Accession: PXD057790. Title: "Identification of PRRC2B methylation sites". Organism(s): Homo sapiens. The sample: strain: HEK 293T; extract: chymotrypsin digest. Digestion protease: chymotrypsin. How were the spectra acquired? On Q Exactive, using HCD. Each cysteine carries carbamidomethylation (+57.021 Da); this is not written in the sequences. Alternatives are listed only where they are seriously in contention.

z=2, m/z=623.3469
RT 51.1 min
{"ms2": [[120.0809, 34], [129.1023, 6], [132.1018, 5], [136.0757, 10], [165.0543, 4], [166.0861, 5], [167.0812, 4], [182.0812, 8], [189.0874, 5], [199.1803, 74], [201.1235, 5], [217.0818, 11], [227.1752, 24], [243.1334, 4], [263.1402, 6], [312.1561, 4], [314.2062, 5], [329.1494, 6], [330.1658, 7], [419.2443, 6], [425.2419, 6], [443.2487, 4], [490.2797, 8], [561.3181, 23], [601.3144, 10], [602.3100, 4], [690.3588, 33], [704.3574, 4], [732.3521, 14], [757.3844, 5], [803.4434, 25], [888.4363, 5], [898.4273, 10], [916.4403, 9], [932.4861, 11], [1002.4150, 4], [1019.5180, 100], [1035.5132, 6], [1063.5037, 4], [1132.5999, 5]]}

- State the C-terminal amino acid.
  Leucine or isoleucine (L/I)

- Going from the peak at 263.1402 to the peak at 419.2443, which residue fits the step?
  For a gap of 156.1041, the match is arginine (R), with residue mass 156.1011.

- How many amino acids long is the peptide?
  The peptide has 11 residues.

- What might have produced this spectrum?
  LISELEAARML
Match probability: 0.99

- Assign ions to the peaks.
  y1 +L = 132.1018 | y2 +M = 263.1402 | y3 +R = 419.2443 | y4 +A = 490.2797 | y5 +A = 561.3181 | y6 +E = 690.3588 | y7 +L = 803.4434 | y8 +E = 932.4861 | y9 +S = 1019.5180 | y10 +I = 1132.5999 | b2 +LI = 227.1752 | b3 +S = 314.2062 | b4 +E = 443.2487 | b4-18 = 425.2419 | a2 = 199.1803 | internal-SE-28 = 189.0874 | internal-IS = 201.1235 | internal-SE = 217.0818 | internal-EL = 243.1334 | internal-ISE-18 = 312.1561 | internal-ISE = 330.1658

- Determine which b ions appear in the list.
  b2, b3 and b4.

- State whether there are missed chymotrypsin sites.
  Cleavage did not occur after L1 and L5; the total is 2.